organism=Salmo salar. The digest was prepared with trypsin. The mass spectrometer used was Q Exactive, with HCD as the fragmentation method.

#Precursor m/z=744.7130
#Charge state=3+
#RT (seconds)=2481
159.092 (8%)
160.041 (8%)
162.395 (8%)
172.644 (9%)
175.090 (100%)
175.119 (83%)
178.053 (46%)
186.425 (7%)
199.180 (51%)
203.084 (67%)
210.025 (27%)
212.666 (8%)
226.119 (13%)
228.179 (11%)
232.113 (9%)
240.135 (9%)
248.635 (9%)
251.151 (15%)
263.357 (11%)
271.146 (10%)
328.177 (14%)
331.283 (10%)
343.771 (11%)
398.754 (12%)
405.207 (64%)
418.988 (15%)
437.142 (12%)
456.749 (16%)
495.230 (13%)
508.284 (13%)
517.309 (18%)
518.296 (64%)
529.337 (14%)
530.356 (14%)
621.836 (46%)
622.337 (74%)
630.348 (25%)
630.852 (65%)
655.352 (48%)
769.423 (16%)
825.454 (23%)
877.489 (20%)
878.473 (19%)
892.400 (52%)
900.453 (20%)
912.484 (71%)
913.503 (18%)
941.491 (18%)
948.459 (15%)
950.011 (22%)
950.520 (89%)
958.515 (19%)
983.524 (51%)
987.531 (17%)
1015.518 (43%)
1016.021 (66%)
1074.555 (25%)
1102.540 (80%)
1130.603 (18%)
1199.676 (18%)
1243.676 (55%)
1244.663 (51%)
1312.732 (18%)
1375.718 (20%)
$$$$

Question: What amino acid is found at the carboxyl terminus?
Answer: Lysine (K).

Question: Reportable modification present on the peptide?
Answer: Modifications to report: none.

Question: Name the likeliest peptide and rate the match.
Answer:
1. AMMSLDRSPLFASGLHLSGNK 99%

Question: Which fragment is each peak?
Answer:
405.207 → y4+
518.296 → y5+
655.352 → y6+
328.177 → y6++
825.454 → y8+
912.484 → y9+
456.749 → y9++
983.524 → y10+
1130.603 → y11+
1243.676 → y12+
622.337 → y12++
950.011 → y18++
1015.518 → y19++
203.084 → b2+
892.400 → b8+
495.230 → b9++
1102.540 → b10+
941.491 → y18-NH3++
175.090 → a2+
251.151 → LH internal
1016.021 → y19++ isotope

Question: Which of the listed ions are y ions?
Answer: y4, y5, y6, y8, y9, y10, y11, y12, y18 and y19.

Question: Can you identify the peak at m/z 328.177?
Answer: At m/z 328.177: y6++, corresponding to the last 6 residues (HLSGNK), charge 2+.